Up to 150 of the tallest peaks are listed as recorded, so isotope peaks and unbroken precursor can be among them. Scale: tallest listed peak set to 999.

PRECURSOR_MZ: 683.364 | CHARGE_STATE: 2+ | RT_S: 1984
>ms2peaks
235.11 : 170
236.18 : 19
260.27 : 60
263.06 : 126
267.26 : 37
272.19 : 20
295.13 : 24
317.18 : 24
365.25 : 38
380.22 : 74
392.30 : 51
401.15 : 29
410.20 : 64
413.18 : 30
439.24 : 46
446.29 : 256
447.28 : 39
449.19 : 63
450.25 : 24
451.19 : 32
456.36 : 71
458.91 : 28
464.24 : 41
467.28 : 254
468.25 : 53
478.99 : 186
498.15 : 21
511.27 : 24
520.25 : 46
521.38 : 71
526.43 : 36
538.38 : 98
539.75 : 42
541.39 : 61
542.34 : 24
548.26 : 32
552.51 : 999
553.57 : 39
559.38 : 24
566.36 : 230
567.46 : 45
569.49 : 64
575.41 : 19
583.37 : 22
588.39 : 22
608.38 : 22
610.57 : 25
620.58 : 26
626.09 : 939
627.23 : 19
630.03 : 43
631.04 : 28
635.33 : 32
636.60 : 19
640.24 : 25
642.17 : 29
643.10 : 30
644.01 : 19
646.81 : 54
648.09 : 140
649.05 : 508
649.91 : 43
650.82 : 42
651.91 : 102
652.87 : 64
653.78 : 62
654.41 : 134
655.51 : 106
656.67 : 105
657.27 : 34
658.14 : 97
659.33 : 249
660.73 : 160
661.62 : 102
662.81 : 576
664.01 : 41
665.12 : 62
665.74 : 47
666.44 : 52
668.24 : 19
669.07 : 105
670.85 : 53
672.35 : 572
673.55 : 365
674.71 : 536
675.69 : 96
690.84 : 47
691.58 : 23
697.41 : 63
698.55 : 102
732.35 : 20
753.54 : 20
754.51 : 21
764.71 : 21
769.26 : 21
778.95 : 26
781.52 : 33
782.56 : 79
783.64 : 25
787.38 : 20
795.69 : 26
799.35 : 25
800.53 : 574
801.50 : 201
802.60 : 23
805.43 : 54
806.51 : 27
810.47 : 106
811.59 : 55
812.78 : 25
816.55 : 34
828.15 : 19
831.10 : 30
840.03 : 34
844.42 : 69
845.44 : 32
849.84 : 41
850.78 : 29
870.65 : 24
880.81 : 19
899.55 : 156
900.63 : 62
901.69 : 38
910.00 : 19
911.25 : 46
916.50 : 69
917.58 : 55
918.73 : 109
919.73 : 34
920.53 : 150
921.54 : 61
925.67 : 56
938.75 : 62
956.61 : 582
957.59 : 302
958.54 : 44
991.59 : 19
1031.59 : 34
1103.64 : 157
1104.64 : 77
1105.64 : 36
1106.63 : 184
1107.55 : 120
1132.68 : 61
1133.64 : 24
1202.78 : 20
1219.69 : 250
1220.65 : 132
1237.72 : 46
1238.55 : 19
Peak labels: 260.27: y2+; 446.29: y3+; 575.41: y4+; 672.35: y5+; 800.53: y6+; 899.55: y7+; 956.61: y8+; 478.99: y8++; 1103.64: y9+; 552.51: y9++; 626.09: y10++; 263.06: b2+; 410.20: b3+; 467.28: b4+; 566.36: b5+; 920.53: b8+; 1106.63: b9+; 1219.69: b10+; 654.41: y5-H2O+; 782.56: y6-H2O+; 449.19: b4-H2O+; 548.26: b5-H2O+; 235.11: a2+; 439.24: a4+; 674.71: parent-H2O++; 447.28: y3+ M+1; 450.25: b4-H2O+ M+1; 468.25: b4+ M+1; 567.46: b5+ M+1; 783.64: y6-H2O+ M+1; 801.50: y6+ M+1; 900.63: y7+ M+1; 921.54: b8+ M+1; 957.59: y8+ M+1; 1104.64: y9+ M+1; 1107.55: b9+ M+1; 1220.65: b10+ M+1
Sequence: DFFGVKPEWLK [firm]
Mods: none
Bonds covered: 10 of 10
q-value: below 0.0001

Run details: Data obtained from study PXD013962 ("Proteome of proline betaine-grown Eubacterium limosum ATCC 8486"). The origin of the sample is Eubacterium limosum. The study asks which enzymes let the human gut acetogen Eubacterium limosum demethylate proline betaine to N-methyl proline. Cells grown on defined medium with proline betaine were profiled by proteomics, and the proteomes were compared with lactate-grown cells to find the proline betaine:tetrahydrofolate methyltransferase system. Enzyme used for proteolysis: trypsin. Acquisition was done on Orbitrap Fusion. Expect fragment mass errors of up to 0.5 m/z.